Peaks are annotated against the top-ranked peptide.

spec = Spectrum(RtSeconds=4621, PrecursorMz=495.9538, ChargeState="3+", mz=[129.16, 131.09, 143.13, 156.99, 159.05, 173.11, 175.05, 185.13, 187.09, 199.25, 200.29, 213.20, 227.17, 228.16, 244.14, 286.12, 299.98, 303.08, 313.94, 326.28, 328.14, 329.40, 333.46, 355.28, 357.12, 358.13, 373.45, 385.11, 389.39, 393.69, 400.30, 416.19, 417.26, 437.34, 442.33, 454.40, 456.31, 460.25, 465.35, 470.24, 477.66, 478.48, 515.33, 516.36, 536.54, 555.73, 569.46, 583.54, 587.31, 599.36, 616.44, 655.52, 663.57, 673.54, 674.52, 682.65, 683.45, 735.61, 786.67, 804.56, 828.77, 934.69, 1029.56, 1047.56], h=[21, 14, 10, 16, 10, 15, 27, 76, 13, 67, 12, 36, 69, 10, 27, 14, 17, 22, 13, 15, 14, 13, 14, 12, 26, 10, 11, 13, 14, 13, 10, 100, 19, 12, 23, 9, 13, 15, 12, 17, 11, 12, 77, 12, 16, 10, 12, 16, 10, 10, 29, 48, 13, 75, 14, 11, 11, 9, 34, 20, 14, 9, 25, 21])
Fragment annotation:
175.05  y1
303.08  y2
416.19  y3
515.33  y4
616.44  y5
673.54  y6
804.56  y7
1047.56  y10
227.17  b2
326.28  b3
286.12  y2-NH3
599.36  y5-NH3
199.25  a2
417.26  y3 iso1
516.36  y4 iso1
674.52  y6 iso1
Call: ILVLDGAMGTVIQR
Match probability: 0.99
PTMs: none | Elemental formula: C65H116N18O19S | Calculated monoisotopic mass: 1484.8385 Da | Mass error: +0.7 ppm | Explained intensity: 42% | Bonds covered: 10 of 13 | Measured neutral mass: 1484.840 Da | Stretches of unproven order: D5-A7

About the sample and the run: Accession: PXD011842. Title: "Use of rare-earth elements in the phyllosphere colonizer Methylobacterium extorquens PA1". Species: Methylorubrum extorquens PA1. Sample conditions: strain: PA1; material: bacterial cells. Cleaved with trypsin. Instrument and fragmentation method: Orbitrap Fusion, HCD. MS2 resolution: low (0.5 m/z tolerance).